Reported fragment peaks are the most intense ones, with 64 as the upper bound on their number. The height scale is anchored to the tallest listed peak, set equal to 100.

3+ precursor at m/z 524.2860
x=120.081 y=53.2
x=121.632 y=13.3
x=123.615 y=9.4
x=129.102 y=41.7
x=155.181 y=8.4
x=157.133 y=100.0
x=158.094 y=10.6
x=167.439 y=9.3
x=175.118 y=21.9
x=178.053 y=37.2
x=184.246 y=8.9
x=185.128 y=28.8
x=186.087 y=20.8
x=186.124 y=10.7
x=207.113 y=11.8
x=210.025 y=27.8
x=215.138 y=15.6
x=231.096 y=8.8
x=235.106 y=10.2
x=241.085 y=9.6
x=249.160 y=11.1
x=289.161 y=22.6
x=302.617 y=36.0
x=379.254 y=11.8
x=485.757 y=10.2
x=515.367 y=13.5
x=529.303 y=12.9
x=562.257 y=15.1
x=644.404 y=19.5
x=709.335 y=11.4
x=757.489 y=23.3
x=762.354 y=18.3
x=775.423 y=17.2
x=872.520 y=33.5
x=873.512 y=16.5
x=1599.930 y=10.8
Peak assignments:
- y1, 175.12
- y4, 515.37
- y5, 644.40
- y6, 757.49
- y6(2+), 379.25
- y7, 872.52
- y9(2+), 529.30
- b2, 185.13
- y1-17, 158.09
- a2, 157.13
Sequence: ALEEANADLEVKIR
Match confidence: firm
PTMs: none
Share of listed intensity explained: 37%
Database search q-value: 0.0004
Neutral mass: 1569.836 Da
Order not fixed by the main ion series: A1-L2, E3-A5, N6-A7, V11-I13

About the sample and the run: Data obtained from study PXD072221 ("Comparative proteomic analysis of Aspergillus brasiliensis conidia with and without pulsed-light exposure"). The sample comes from Aspergillus brasiliensis CBS 101740. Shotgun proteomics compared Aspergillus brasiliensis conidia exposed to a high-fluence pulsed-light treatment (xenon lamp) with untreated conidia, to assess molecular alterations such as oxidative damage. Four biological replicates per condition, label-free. Recorded for this sample: strain: CBS 101740; material: conidia; treatment: untreated control; dose: 0 J/cm2. Enzyme: trypsin. What were the spectra measured on? Q Exactive HF.